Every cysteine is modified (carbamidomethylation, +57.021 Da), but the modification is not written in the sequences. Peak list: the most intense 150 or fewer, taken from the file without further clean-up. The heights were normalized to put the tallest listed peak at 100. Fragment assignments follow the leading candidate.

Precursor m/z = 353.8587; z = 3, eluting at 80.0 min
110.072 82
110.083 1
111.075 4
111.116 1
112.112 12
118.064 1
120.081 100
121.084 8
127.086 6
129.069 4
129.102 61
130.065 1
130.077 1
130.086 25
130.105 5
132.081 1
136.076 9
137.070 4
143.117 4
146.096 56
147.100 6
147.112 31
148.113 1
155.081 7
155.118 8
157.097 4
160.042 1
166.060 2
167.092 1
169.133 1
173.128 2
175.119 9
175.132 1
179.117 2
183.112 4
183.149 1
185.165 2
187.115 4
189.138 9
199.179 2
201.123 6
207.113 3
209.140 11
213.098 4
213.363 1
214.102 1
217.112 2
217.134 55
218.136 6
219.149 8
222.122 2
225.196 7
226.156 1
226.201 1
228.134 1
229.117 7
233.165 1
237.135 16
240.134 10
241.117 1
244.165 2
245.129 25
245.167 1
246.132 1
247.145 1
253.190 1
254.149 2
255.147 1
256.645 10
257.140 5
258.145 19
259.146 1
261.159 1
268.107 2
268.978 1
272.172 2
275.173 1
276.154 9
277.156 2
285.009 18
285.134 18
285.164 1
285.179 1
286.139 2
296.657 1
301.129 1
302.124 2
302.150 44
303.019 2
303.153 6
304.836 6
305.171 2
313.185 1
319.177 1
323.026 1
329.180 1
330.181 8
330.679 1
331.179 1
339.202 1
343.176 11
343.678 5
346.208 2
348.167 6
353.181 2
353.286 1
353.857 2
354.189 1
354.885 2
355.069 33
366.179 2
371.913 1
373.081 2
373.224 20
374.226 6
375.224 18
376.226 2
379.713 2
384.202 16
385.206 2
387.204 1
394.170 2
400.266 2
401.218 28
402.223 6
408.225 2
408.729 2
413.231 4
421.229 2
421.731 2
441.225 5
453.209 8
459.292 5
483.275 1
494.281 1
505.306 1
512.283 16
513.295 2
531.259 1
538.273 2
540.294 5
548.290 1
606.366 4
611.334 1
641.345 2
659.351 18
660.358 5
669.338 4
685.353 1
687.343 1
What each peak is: 147.112 is y1; 276.154 is y2; 375.224 is y3; 512.283 is y4; 256.645 is y4++; 659.351 is y5; 330.181 is y5++; 379.713 is y6++; 408.225 is y7++; 245.129 is b2; 302.150 is b3; 401.218 is b4; 548.290 is b5; 343.176 is b6++; 129.102 is y1-H2O; 130.086 is y1-NH3; 258.145 is y2-H2O; 641.345 is y5-H2O; 146.096 is a1; 217.134 is a2; 373.224 is a4; 353.857 is precursor+++; 157.097 is int(GV); 201.123 is int(VE-CO); 209.140 is int(HV-CO); 219.149 is int(VF-CO); 228.134 is int(AGV); 229.117 is int(VE); 237.135 is int(HV); 247.145 is int(VF); 257.140 is int(FH-CO); 285.134 is int(FH); 348.167 is int(HVE-H2O); 366.179 is int(HVE); 384.202 is int(VFH); 441.225 is int(GVFH); 483.275 is int(VFHV); 110.072 is imm. H; 120.081 is imm. F; 111.075 is imm. H M+1; 121.084 is imm. F M+1; 147.100 is a1 M+1; 218.136 is a2 M+1; 246.132 is b2 M+1; 259.146 is y2-H2O M+1; 277.156 is y2 M+1; 286.139 is int(FH) M+1; 303.153 is b3 M+1; 330.679 is y5++ M+1; 331.179 is y5++ M+2; 343.678 is b6++ M+1; 354.189 is precursor+++ M+1; 374.226 is a4 M+1; 376.226 is y3 M+1; 385.206 is int(VFH) M+1; 402.223 is b4 M+1; 408.729 is y7++ M+1; 660.358 is y5 M+1
First choice: [+26.0157]-FAGVFHVEK, probability 0.90
Precursor mass error: -0.6 ppm
Matched intensity: 74%
Backbone bonds with an ion: 7 of 8
Protein: CD44 antigen (CD44, P16070)
Residues: 30-38
Neutral mass: 1058.554 Da
Order taken from the database: F1-A2

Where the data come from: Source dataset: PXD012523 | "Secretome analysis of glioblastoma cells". The sample was sourced from Homo sapiens. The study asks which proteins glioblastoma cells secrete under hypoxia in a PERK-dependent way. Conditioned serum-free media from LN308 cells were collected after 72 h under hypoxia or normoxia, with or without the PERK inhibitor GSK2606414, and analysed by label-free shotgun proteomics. Sample details: strain: LN308 glioblastoma cell line; material: conditioned medium (secretome); medium: serum-free DMEM; extract: ethanol-precipitated proteins, tryptic digest. Proteins were proteolysed with trypsin. Spectra were acquired by HCD fragmentation; the instrument was Q Exactive.